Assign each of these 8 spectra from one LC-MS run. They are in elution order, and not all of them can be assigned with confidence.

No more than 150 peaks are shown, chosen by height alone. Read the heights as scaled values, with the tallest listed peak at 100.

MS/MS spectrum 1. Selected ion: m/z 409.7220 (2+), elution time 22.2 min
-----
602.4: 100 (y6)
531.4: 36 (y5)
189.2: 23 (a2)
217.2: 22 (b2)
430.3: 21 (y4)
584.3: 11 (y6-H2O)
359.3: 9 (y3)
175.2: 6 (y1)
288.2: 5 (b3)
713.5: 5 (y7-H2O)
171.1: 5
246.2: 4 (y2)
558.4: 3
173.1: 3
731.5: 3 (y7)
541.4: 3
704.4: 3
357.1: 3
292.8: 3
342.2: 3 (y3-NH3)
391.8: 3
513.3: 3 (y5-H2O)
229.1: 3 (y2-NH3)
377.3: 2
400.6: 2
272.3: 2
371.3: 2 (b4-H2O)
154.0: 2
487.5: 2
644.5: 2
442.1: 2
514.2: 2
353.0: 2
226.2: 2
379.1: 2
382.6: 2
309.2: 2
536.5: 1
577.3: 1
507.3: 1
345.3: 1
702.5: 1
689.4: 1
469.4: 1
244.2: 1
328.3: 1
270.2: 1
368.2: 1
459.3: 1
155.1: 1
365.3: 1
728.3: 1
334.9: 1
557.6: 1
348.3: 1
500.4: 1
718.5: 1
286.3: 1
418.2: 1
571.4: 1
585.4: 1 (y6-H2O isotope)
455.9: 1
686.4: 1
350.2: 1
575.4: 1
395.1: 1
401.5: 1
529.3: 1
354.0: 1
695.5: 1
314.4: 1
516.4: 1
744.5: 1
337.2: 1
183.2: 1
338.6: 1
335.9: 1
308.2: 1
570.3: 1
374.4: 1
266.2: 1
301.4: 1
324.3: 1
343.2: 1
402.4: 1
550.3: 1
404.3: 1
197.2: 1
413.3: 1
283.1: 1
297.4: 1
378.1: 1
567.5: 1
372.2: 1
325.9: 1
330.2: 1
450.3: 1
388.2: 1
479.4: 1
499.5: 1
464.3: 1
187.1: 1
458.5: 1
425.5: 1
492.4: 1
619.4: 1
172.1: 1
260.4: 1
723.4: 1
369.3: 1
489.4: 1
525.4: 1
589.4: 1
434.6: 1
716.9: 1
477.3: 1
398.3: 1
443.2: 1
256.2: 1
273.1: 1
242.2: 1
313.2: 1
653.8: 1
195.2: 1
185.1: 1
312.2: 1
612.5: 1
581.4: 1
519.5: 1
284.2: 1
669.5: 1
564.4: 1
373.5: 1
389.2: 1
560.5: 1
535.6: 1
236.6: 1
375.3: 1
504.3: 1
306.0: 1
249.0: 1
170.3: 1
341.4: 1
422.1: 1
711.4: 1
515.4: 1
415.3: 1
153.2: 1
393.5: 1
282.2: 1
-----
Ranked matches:
1) SEATALAR (98%)
Precursor error: +0.1 ppm
Explained intensity: 62%
Bond coverage: 7 of 7

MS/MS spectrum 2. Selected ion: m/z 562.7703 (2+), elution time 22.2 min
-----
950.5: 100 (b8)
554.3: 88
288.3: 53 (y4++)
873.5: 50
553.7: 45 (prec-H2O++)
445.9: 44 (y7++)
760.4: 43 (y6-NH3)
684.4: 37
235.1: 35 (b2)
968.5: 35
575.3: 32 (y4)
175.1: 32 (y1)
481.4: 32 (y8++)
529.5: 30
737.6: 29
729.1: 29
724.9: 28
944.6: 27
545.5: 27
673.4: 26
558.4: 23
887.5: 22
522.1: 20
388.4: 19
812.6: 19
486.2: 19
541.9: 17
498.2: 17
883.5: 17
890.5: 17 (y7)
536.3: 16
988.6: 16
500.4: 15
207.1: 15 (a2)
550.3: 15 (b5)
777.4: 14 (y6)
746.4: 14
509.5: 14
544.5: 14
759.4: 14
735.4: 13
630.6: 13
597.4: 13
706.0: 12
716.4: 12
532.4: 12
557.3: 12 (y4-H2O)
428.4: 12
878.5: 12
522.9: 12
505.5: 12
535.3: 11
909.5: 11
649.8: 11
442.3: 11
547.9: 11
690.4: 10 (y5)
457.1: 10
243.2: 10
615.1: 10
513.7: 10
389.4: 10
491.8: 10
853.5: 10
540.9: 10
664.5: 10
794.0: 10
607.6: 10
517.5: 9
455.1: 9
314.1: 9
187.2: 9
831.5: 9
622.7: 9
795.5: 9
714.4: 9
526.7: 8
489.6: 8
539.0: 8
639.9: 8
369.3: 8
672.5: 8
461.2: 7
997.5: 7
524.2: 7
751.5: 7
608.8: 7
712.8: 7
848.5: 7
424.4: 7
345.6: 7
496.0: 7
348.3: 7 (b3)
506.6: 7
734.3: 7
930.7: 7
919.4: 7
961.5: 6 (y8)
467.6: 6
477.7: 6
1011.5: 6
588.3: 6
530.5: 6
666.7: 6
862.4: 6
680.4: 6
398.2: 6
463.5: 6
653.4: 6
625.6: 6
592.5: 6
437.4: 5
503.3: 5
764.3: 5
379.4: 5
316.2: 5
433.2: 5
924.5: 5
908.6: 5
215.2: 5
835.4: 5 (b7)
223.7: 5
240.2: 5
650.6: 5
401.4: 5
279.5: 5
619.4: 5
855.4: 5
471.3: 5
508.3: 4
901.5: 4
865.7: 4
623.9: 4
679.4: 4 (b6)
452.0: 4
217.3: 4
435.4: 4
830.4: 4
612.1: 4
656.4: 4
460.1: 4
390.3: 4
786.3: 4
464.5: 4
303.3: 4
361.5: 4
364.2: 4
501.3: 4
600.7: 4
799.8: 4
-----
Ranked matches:
1) YALSDERDR (90%)
Precursor error: +0.2 ppm
Explained intensity: 27%
Bond coverage: 8 of 8

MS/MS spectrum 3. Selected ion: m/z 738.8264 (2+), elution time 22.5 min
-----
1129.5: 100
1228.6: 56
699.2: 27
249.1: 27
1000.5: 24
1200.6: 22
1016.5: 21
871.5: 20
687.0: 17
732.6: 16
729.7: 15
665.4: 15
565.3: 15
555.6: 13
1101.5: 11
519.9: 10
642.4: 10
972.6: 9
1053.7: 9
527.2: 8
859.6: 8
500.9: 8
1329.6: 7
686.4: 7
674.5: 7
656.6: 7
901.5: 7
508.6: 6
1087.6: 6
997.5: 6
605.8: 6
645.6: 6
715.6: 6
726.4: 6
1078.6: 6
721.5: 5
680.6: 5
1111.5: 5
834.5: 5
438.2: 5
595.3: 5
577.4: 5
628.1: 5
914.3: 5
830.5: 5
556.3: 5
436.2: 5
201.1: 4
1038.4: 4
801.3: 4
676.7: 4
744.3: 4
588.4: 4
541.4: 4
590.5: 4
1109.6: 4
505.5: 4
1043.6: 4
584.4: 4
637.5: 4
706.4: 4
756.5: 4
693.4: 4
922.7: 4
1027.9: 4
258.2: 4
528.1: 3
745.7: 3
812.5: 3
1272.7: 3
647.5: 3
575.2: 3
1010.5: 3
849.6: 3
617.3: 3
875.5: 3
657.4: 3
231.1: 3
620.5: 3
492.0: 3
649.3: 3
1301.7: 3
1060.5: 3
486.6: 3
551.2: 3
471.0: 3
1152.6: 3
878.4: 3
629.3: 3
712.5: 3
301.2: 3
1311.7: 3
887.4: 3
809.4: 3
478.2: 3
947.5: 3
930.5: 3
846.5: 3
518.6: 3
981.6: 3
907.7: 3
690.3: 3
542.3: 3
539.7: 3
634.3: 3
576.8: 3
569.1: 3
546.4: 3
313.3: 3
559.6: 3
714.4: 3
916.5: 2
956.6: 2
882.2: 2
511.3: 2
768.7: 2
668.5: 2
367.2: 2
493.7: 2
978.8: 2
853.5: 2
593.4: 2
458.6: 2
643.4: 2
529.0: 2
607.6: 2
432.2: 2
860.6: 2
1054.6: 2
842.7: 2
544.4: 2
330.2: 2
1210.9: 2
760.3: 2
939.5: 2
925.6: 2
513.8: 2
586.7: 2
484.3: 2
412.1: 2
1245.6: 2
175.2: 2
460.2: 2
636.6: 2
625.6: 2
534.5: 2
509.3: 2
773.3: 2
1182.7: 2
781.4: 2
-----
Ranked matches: unidentified

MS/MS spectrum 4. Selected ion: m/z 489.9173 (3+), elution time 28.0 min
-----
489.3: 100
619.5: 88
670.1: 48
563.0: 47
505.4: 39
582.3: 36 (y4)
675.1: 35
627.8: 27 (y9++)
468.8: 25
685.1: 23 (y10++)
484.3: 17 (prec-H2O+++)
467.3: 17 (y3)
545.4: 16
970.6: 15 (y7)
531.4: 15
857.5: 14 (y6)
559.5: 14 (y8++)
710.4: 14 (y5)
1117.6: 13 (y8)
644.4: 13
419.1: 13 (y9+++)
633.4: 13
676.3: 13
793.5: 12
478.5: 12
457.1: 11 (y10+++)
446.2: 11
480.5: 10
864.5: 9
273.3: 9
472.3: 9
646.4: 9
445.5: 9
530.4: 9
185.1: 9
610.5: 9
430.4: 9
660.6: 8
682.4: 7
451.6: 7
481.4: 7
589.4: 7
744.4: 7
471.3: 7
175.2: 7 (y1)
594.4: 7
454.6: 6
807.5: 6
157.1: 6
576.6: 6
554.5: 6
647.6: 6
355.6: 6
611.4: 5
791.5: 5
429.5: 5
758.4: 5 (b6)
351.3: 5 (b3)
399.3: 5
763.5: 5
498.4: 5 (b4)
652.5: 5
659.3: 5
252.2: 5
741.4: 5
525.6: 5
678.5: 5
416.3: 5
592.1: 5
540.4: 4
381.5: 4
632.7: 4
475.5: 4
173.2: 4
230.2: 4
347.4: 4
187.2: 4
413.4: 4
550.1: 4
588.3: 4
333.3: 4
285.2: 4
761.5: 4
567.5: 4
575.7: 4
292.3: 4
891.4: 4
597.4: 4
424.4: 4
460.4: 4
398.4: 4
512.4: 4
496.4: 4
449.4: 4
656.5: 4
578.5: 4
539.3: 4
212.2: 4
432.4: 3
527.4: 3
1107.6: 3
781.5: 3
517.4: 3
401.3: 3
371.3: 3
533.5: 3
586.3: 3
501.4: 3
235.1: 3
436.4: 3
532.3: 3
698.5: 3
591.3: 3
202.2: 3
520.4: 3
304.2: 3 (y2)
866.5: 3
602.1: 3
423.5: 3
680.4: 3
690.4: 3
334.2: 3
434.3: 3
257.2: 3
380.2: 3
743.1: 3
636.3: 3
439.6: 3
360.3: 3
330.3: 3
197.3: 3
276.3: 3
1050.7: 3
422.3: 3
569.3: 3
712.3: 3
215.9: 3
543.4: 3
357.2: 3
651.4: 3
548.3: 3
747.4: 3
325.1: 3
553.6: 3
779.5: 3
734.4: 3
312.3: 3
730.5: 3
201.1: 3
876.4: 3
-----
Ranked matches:
1) VNHFLFKDYER (99%)
Precursor error: -0.4 ppm
Explained intensity: 19%
Bond coverage: 10 of 10

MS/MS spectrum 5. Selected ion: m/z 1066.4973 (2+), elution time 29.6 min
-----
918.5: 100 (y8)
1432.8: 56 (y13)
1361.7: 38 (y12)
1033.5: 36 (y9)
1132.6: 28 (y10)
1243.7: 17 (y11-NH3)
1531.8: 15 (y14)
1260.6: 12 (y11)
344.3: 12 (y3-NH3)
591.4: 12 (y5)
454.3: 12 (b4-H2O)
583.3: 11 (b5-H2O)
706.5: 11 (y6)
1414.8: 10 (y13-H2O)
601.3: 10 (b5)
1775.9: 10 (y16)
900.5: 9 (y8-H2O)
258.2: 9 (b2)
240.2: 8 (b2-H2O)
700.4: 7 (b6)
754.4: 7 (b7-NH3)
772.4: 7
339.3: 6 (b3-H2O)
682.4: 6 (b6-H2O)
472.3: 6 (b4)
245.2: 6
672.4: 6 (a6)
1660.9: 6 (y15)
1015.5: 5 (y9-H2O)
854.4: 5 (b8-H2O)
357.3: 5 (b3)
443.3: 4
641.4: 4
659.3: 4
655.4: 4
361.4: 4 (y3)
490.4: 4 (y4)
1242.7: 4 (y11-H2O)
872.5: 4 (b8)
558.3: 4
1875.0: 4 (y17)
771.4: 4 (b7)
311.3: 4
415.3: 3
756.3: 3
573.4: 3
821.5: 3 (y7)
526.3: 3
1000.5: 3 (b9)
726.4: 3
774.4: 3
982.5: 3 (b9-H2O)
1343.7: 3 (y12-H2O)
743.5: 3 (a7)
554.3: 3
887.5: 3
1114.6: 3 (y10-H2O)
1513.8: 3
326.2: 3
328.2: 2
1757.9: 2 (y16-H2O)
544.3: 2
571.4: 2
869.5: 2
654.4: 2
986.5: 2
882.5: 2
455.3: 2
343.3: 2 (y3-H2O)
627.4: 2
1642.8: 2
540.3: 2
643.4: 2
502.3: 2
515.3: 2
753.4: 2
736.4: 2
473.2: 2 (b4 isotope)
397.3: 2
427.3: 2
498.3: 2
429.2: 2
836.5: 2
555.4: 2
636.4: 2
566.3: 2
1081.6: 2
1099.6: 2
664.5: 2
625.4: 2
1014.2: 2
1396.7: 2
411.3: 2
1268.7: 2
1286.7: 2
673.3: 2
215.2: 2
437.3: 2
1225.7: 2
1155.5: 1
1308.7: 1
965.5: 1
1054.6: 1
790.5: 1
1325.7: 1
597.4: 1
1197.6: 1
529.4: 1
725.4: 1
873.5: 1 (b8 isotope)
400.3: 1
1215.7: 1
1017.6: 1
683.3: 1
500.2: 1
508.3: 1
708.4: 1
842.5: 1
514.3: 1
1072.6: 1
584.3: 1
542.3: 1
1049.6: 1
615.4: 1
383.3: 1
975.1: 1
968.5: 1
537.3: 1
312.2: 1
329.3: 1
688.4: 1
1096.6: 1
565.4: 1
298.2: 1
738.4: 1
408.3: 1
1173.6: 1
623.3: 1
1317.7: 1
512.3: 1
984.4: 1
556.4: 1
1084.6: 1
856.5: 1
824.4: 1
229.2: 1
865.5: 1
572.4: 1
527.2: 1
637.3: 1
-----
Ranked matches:
1) EQVDEVATQVDPDDTETLK (99%)
Precursor error: -0.2 ppm
Explained intensity: 72%
Bond coverage: 15 of 18

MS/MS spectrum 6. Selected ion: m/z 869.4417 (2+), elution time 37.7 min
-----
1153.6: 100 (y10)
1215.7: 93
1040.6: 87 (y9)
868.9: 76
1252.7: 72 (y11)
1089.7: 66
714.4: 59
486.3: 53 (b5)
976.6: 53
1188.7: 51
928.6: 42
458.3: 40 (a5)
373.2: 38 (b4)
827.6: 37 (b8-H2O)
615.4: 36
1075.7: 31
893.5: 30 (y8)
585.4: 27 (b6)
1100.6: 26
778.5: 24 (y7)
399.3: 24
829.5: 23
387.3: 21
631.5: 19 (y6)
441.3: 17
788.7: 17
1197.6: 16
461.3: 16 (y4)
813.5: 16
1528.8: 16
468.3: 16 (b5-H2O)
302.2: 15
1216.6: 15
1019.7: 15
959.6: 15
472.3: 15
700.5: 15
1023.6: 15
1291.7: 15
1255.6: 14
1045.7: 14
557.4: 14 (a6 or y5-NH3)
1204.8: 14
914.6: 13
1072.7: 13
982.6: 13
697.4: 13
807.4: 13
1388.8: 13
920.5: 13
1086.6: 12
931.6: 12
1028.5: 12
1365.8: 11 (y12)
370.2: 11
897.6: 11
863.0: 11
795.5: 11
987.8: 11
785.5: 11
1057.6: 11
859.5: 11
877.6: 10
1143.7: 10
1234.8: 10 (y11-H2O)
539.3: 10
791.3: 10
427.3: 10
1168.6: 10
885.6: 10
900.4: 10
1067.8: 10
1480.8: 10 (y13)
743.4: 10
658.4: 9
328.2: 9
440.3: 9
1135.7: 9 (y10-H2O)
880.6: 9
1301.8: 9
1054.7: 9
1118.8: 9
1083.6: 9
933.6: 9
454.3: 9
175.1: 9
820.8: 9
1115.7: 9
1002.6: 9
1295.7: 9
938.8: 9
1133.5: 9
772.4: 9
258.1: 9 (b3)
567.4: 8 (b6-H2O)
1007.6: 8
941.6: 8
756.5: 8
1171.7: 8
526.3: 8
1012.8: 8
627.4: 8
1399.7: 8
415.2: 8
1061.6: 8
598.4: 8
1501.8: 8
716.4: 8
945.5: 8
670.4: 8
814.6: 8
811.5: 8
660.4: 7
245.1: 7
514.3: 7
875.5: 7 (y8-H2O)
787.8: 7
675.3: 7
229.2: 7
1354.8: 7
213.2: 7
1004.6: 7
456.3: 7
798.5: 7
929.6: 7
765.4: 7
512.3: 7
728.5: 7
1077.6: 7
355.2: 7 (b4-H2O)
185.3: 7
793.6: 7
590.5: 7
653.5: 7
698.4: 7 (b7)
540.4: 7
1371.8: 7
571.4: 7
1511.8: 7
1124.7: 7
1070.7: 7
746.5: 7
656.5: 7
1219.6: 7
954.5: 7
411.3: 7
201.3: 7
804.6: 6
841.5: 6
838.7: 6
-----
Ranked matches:
1) AGEDIVIFDM(ox)GLNLSK (99%)
Precursor error: +1.9 ppm
Explained intensity: 28%
Bond coverage: 9 of 15

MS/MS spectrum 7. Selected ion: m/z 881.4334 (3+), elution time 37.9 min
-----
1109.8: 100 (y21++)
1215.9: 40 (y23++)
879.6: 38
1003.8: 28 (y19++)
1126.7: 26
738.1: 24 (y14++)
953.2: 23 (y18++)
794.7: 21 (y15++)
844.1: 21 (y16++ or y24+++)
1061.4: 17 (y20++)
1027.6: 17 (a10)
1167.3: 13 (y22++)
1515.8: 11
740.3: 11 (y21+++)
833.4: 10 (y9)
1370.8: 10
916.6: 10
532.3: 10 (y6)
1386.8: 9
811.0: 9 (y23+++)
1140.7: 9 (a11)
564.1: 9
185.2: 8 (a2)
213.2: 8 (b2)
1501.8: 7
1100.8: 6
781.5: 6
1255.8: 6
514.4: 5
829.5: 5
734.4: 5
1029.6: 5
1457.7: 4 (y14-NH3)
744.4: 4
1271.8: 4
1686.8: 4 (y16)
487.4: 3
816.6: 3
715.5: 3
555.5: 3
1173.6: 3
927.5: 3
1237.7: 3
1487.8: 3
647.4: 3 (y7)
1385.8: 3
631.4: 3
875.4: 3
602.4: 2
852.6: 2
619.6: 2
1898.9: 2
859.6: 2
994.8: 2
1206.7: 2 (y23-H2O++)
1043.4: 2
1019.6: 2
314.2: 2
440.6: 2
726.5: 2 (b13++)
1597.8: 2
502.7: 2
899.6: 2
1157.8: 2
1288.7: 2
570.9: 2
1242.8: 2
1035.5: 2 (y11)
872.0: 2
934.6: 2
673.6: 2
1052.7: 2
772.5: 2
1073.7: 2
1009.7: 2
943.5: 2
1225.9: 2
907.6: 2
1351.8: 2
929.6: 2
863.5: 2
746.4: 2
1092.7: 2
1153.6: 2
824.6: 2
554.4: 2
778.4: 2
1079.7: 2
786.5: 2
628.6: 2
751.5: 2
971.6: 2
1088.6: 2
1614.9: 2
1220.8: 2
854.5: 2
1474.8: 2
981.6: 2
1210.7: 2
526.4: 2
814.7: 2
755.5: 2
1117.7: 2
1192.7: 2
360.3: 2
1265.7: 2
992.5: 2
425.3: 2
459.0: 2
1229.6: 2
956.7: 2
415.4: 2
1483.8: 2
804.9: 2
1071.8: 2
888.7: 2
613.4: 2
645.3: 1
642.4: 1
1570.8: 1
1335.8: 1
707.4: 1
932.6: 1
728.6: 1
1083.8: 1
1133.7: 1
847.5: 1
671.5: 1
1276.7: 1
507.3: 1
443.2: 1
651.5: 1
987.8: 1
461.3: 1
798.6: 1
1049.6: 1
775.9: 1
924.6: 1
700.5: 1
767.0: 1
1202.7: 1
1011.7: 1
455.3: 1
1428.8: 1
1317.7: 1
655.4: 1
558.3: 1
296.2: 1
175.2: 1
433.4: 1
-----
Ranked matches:
1) LVPDPDTFAVLPWRSDGEDGSAAAR (99%)
Precursor error: +0.4 ppm
Explained intensity: 51%
Bond coverage: 14 of 24

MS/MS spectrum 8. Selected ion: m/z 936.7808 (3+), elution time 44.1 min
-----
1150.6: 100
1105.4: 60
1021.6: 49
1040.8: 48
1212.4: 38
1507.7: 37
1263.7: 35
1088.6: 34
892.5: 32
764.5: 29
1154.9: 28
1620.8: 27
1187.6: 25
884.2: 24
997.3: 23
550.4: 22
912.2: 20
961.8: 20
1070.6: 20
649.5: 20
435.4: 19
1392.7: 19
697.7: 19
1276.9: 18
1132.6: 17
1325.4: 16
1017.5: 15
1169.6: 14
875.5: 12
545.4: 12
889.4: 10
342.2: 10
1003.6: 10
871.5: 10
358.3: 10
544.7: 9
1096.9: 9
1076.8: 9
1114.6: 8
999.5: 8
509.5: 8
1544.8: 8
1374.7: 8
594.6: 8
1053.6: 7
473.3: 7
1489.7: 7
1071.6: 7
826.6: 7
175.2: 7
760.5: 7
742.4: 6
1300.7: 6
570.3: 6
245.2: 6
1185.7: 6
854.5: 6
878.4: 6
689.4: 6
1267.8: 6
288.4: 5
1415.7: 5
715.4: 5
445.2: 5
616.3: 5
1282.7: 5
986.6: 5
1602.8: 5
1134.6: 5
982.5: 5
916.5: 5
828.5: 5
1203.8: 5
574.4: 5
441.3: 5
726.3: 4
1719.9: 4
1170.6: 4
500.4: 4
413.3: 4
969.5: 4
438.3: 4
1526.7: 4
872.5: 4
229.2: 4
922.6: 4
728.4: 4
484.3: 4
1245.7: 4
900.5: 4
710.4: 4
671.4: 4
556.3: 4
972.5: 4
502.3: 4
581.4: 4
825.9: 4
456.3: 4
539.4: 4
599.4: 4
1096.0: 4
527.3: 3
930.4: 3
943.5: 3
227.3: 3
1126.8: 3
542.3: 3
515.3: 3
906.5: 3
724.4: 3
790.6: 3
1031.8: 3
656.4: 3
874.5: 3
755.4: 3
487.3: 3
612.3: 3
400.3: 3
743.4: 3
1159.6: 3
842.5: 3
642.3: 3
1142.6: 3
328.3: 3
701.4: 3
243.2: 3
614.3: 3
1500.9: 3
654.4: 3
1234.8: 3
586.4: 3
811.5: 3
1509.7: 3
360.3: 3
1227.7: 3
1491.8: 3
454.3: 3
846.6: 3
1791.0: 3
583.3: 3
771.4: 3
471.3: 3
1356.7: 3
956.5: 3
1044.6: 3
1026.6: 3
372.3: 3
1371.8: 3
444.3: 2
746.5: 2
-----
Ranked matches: none found

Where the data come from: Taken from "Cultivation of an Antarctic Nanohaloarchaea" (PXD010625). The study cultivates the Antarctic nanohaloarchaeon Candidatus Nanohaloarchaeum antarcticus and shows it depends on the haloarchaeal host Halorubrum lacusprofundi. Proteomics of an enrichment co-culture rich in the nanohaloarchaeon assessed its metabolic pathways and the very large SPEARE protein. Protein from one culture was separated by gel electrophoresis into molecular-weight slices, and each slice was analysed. Recorded for this sample: run type: fraction series; organism: Candidatus Nanohaloarchaeum antarcticus with Halorubrum lacusprofundi (enrichment co-culture); material: cells (whole cell protein extract); extract: SDS-PAGE gel slice, in-gel trypsin digest; fraction: gel slice 52-95 kDa. Digestion protease: trypsin. Measured on Orbitrap Fusion Lumos. Expect fragment mass errors of up to 0.5 m/z.